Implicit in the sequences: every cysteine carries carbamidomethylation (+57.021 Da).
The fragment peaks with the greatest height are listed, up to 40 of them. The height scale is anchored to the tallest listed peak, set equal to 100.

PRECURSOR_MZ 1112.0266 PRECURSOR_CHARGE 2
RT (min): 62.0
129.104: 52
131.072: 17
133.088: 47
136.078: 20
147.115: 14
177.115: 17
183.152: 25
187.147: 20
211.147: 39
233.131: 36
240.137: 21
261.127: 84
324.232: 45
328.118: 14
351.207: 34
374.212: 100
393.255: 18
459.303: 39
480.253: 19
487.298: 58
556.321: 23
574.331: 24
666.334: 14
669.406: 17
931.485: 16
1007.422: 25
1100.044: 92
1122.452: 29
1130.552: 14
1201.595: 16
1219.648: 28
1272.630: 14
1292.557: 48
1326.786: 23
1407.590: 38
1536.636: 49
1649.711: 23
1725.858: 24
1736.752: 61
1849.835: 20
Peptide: YPIISIEDGLDEN[-17.0265]DWEGFK
How sure: leaning, 70%
Assigned peaks:
b3+ 374.212
b2+ 261.127
y15+ 1736.752
b4+ 487.298
y1-H2O+ 129.104
y13+ 1536.636
y11+ 1292.557
int. PII 324.232
int. PI 211.147
a4+ 459.303
y12+ 1407.590
a2+ 233.131
y3+ 351.207
y9+ 1122.452
int. PI-CO 183.152
y8+ 1007.422
b5+ 574.331
b5-H2O+ 556.321
y14+ 1649.711
Y immonium 136.078
y16+ 1849.835
y4+ 480.253
b6-H2O+ 669.406
b8+ 931.485
y5+ 666.334
y1+ 147.115

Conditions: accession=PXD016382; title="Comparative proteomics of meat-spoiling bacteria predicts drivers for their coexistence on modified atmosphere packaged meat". The sample: material: bacterial cells; medium: meat simulation medium; time: exponential growth phase. Digestion was done with trypsin. Acquired on Q Exactive HF-X with HCD.